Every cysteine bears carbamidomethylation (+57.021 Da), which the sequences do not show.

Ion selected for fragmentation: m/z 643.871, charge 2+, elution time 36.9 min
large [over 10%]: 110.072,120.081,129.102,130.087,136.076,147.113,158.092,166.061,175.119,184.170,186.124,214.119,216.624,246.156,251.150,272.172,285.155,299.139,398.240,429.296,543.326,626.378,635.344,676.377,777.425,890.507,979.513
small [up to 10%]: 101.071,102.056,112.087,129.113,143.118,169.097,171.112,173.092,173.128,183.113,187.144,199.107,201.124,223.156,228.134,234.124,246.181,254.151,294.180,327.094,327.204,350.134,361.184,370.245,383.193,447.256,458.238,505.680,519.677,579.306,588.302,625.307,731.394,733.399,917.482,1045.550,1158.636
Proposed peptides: {"KLQEEIVNSVK": "90%"}
Mods: none; Molecular formula: C56H99N15O19; Monoisotopic mass: 1285.7242 Da; Cleavages seen: 6 of 10; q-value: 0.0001; Protein: Iron-sulfur clusters transporter ABCB7, mitochondrial (Abcb7, Q61102); Species: Mus musculus; Neutral mass: 1285.727 Da
Fragment assignments: 147.113 [y1]; 246.181 [y2]; 447.256 [y4]; 1045.550 [y9]; 1158.636 [y10]; 370.245 [b3]; 129.102 [y1-H2O]; 130.087 [y1-NH3]; 101.071 [imm. Q]; 102.056 [imm. E]

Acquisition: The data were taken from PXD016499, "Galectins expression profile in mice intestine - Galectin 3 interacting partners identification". Organism(s): Mus musculus. Proteolytic enzyme: trypsin. Fragmentation type: HCD.